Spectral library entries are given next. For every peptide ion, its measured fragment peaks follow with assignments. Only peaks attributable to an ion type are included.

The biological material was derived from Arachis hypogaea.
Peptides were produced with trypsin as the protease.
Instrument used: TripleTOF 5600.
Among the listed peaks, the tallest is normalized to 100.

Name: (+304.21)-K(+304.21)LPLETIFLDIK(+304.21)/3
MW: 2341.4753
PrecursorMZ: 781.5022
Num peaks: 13
369.256 39 b1++
451.316 100 y1
679.428 45 y3
702.453 67 b7++
850.581 45 b2
890.044 41 b10++
1060.727 39 b4
1189.792 74 b5
1272.799 70 b6-H2O
1290.811 98 b6
1385.897 45 b7-H2O
1550.984 67 b8
1664.053 36 b9
How sure: 99%

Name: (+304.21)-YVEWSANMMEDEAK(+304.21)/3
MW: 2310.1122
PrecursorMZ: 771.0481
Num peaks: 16
136.075 32 imm Y
159.093 28 imm W
305.214 35 cleaved tag
451.319 100 y1
468.269 30 b1
522.353 49 y2
539.347 23 a2
567.344 35 b2
651.392 19 y3
696.389 66 b3
766.416 37 y4
895.455 32 y5
951.502 20 b5-H2O
969.486 17 b5
1040.535 19 b6
1154.574 43 b7
How sure: 99%